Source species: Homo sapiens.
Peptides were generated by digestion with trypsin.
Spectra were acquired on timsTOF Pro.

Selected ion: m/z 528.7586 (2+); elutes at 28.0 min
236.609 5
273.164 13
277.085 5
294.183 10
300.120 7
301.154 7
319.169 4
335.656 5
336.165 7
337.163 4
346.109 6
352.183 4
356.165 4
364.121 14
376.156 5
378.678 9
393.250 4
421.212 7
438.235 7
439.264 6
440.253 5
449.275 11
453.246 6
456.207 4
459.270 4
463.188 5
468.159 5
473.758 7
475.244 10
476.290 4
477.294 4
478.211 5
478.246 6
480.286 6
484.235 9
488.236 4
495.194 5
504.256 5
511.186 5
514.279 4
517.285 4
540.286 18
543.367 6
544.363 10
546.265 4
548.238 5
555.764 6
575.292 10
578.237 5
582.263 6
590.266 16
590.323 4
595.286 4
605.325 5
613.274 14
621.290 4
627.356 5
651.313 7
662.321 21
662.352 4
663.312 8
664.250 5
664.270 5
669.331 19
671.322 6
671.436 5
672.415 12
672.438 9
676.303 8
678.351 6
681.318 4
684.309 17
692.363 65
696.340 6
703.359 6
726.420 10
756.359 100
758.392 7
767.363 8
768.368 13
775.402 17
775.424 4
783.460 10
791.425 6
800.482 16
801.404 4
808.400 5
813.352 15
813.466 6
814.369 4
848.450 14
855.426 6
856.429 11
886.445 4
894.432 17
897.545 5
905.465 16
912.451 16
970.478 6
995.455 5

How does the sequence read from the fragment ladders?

Neutral precursor mass: 1055.503 Da, from m/z 528.7586 at charge 2+.

y series | from C-terminus | start H2O + H+ (19.018):
y2 294.183: +275.165 = maybe F + K; order not shown
y3 393.250: +99.067 = V
y4 540.286: +147.036 = M(+15.99)
y5 669.331: +129.045 = E
y6 756.359: +87.028 = S
y7 855.426: +99.067 = V
y8 912.451: +57.025 = G
Remaining mass between the last y ion and MH+: 144.06 = maybe G + S; order not shown

b series, read from the N-terminus, starting from a proton (1.007):
b? 301.154: +300.147 = a gap that this step does not resolve
b? 664.270: +363.116 = a gap that this step does not resolve
From: last b ion; to: whole peptide (MH+ - H2O); difference: 374.23 = a gap that this step does not resolve

That gives {144.06}GVSEM[Oxidation]V{275.165}; these steps do not settle the rest.

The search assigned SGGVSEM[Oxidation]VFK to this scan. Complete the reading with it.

144.06 Da is SG, whose residues add up to 144.053.
275.165 Da is FK, whose residues add up to 275.163.
Total: 1055.496 Da calculated, 1055.503 Da from the precursor.

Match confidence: very high
Annotated peaks: 294.18 = y2, 393.25 = y3, 540.29 = y4, 669.33 = y5, 756.36 = y6, 378.68 = y6^2, 855.43 = y7, 912.45 = y8, 301.15 = b4, 664.27 = b7, 476.29 = y4-CH4SO, 651.31 = y5-H2O, 692.36 = y6-CH4SO, 848.45 = y8-CH4SO, 894.43 = y8-H2O, 376.16 = int EM[Oxidation]V, 463.19 = int VSEM[Oxidation]